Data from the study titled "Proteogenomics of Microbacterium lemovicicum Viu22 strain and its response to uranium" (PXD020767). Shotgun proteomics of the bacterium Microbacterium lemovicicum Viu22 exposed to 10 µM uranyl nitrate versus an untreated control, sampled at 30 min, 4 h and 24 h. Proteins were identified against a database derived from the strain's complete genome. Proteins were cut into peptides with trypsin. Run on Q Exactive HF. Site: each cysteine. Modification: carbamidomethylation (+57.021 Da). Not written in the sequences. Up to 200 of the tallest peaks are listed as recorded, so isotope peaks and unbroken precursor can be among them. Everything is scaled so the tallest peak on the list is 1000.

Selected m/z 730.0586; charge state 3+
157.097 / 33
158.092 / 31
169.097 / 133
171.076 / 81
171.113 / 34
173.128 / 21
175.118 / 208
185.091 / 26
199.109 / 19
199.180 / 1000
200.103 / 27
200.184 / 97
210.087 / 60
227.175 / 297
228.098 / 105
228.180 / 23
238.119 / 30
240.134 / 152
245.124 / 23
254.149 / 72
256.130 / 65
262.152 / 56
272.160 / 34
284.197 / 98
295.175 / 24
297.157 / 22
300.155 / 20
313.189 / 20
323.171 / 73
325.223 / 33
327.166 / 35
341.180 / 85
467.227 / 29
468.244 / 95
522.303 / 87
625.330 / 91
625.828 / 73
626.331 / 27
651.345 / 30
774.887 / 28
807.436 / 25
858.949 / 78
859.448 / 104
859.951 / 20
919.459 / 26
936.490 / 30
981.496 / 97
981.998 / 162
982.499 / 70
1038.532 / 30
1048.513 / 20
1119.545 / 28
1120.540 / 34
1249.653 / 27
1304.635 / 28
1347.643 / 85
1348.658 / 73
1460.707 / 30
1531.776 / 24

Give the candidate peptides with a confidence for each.
ILGTSPAAIDLAEERELFSR [99%]

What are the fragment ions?
y1 at 175.118 | y2 at 262.152 | y4 at 522.303 | y5 at 651.345 | y7 at 936.490 | y10 at 1249.653 | y10²⁺ at 625.330 | y15²⁺ at 858.949 | y18²⁺ at 981.496 | b2 at 227.175 | b3 at 284.197 | y1-NH3 at 158.092 | y2-NH3 at 245.124 | y7-NH3 at 919.459 | y8-NH3 at 1048.513 | y9-NH3 at 1119.545 | y11-NH3 at 1347.643 | y13-NH3 at 1531.776 | a2 at 199.180 | internal-SP-CO at 157.097 | internal-PA at 169.097 | internal-LG at 171.113 | internal-SP at 185.091 | internal-SPA-H2O at 238.119 | internal-PAA at 240.134 | internal-LGT-H2O at 254.149 | internal-SPA at 256.130 | internal-LGT at 272.160 | internal-AID at 300.155 | internal-SPAA at 327.166 | internal-PAAID at 468.244 | a2 M+1 at 200.184 | b2 M+1 at 228.180 | y10²⁺ M+1 at 625.828 | y10²⁺ M+2 at 626.331 | y15²⁺ M+1 at 859.448 | y15²⁺ M+2 at 859.951 | y18²⁺ M+1 at 981.998 | y18²⁺ M+2 at 982.499 | y9-NH3 M+1 at 1120.540 | y11-NH3 M+1 at 1348.658

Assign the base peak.
At m/z 199.180: a2, corresponding to the first 2 residues (IL), charge 1+, minus CO.